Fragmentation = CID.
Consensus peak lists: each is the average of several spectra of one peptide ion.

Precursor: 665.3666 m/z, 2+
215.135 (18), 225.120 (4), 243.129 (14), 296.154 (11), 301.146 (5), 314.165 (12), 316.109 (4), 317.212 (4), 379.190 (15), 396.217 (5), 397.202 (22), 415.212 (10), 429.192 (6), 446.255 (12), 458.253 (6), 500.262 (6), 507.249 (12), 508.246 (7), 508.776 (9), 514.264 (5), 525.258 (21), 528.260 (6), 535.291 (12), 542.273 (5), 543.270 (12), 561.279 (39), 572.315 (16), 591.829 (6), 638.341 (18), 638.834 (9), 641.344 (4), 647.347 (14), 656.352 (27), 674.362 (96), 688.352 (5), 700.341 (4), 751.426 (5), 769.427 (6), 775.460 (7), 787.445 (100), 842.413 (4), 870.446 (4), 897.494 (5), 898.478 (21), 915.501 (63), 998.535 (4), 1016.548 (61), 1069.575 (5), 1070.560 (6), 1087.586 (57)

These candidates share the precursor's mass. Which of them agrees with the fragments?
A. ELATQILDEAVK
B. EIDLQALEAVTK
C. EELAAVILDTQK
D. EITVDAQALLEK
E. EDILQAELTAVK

Best fit: A
Series b and y, matched ions: 16 for A, 2 for B, 1 for C, 2 for D and 1 for E.

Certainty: 0.99
Peak annotations:
- 317.21: y3
- 446.26: y4
- 561.28: y5
- 674.36: y6
- 787.45: y7
- 915.50: y8
- 458.25: y8^2+
- 1016.55: y9
- 508.78: y9^2+
- 1087.59: y10
- 243.13: b2
- 314.17: b3
- 415.21: b4
- 543.27: b5
- 656.35: b6
- 769.43: b7
- 897.49: y8-H2O
- 898.48: y8-NH3
- 998.54: y9-H2O
- 500.26: y9-NH3^2+
- 1069.58: y10-H2O
- 1070.56: y10-NH3
- 535.29: y10-H2O^2+
- 591.83: y11-H2O^2+
- 225.12: b2-H2O
- 296.15: b3-H2O
- 397.20: b4-H2O
- 525.26: b5-H2O
- 638.34: b6-H2O
- 751.43: b7-H2O
- 215.14: a2
- 301.15: internal ATQ
- 316.11: internal DEA
- 429.19: internal LDEA